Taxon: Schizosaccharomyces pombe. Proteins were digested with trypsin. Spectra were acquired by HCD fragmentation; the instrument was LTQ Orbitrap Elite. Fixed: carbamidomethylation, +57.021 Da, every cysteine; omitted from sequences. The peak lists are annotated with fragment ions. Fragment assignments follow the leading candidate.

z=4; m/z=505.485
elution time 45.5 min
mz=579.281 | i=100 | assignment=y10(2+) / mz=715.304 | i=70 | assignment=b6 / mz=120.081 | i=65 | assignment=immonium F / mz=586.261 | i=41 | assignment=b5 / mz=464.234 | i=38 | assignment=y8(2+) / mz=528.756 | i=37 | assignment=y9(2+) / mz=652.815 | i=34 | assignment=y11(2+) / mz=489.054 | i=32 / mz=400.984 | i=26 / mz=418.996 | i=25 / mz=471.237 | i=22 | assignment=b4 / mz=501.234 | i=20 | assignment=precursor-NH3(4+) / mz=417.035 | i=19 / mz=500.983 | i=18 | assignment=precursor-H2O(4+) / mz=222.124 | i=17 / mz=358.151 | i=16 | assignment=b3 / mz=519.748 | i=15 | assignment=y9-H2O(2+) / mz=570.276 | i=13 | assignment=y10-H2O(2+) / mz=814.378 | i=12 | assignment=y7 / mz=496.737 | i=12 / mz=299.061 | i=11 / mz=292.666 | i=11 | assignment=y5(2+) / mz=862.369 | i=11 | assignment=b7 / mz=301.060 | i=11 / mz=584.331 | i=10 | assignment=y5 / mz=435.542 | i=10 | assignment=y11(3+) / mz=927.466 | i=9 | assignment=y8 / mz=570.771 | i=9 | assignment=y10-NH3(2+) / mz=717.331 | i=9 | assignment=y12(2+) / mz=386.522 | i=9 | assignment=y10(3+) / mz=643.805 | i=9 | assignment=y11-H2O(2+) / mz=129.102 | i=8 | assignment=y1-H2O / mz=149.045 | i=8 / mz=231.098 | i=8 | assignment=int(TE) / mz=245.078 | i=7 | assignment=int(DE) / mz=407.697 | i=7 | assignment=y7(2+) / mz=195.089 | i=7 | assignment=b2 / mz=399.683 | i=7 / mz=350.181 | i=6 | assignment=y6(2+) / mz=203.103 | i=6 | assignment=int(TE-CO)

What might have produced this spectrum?
HGYIDEFTEIDDHRSGK
Confidence: 99%

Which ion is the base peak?
m/z 579.281 is assigned as y10(2+), that is, the last 10 residues (TEIDDHRSGK), charge 2+.

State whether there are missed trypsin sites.
1 skipped, after R14.

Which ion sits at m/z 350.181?
The peak at m/z 350.181 is y6(2+): the last 6 residues (DHRSGK), charge 2+.

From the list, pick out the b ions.
b2, b3, b4, b5, b6 and b7.